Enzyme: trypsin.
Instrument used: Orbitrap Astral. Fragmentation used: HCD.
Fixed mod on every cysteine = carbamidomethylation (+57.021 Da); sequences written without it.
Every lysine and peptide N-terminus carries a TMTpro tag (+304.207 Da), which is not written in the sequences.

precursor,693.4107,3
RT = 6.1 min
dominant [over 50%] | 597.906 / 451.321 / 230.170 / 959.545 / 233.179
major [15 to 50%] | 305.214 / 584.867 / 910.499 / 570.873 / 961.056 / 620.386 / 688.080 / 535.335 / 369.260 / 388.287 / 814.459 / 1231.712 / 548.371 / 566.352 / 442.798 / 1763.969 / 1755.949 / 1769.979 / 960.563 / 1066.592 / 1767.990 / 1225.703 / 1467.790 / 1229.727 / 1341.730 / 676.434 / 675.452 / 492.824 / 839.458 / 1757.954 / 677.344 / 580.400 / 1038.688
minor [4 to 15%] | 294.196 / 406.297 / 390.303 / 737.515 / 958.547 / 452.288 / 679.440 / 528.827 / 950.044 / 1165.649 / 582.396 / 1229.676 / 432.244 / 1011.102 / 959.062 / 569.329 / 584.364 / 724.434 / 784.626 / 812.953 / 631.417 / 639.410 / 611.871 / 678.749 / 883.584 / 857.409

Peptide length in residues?
10 residues.

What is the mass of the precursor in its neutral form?
Using (m/z − 1.00728) × 3, the mass is 2077.210 Da.

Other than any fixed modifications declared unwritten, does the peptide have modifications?
Negative.

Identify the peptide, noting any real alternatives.
KFQGVACLDK
Estimated confidence: high, 99%

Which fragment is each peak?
{"305.214": "intact tag", "369.260": "b1++", "442.798": "b2++", "451.321": "y1", "535.335": "b4++", "566.352": "y2", "584.867": "b5++", "611.871": "b6-NH3++", "620.386": "b6++", "679.440": "y3", "737.515": "b1", "814.459": "b9++", "839.458": "y4", "910.499": "y5", "1066.592": "y7", "1341.730": "y9"}

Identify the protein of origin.
Myeloid cell nuclear differentiation antigen (MNDA, P41218), residues 55 to 64.

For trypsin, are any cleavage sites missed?
1; cleavage was missed after K1.